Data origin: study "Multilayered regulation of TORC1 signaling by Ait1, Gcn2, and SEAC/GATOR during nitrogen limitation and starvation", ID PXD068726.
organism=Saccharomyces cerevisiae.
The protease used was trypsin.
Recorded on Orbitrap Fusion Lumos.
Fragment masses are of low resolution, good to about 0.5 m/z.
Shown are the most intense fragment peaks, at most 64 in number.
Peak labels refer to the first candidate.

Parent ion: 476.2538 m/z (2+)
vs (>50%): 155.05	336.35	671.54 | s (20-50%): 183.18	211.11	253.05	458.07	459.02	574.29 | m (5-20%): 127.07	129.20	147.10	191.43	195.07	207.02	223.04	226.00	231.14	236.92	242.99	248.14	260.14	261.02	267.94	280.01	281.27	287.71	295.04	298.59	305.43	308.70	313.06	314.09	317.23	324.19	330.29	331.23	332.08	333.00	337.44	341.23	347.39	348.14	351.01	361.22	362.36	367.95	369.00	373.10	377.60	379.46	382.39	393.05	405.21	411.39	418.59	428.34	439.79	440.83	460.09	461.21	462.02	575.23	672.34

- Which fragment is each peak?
  147.10 y_1 | 261.02 y_2 | 348.14 y_3 | 461.21 y_4 | 574.29 y_5 | 671.54 y_6 | 336.35 y_6++ | 253.05 a_2 | 575.23 y_5 isotope

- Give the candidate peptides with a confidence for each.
  S(+79.97)IPLLSNK (confidence 99%)

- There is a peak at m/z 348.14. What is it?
  For m/z 348.14, the assignment is y_3: the last 3 residues (SNK), charge 1+.

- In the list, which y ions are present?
  y1, y2, y3, y4, y5 and y6.

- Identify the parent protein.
  Vacuole transporter chaperone complex subunit 5 (VTC5, P38966), residues 241 to 248.

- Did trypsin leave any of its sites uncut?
  Zero missed sites.